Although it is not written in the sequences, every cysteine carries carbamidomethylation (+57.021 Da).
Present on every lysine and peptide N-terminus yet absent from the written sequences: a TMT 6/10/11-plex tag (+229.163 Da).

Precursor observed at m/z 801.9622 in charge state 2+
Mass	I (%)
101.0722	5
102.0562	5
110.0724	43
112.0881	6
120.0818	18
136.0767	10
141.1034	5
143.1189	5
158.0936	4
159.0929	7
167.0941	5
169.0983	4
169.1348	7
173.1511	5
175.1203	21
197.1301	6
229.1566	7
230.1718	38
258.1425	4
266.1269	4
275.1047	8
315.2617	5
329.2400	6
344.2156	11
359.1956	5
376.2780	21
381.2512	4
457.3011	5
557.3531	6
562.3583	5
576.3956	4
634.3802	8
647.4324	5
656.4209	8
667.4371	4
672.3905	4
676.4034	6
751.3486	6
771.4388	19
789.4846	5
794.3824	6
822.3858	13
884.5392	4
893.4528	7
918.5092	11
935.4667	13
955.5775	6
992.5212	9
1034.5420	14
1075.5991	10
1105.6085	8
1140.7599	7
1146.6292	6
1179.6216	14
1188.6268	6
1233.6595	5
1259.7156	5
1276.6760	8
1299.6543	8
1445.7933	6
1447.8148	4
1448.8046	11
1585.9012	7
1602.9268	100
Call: NLAGSLVAMIQTR, probability 90%
Molecular formula: C66[13C]4H124N19[15N]O20S
Calculated mass: 1601.9126 Da
Bond coverage: 7 of 12
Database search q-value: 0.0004
Protein match: Hypothetical membrane spanning protein (H16_A2821, Q0K7X2)
Location: 16-28
Taxon: Cupriavidus necator
Residues the ladder does not order: G4-S5, L6-V7, M9-T12
What each peak is: [(101.0722, "imm. Q"), (112.0881, "imm. R-NH3"), (158.0936, "y1-NH3"), (175.1203, "y1"), (230.1718, "intact tag"), (344.2156, "b1"), (457.3011, "b2"), (672.3905, "b5"), (884.5392, "b7"), (955.5775, "b8"), (1075.5991, "y10"), (1146.6292, "y11"), (1259.7156, "y12"), (1602.9268, "p")]

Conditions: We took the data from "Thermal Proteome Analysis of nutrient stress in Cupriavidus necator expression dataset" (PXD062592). organism=Cupriavidus necator H16. Sample conditions: strain: H16; material: cells. Digestion of the proteins employed trypsin. Instrument used: Q Exactive. Where isotope peaks gave a fragment's charge, it was converted to its singly charged m/z.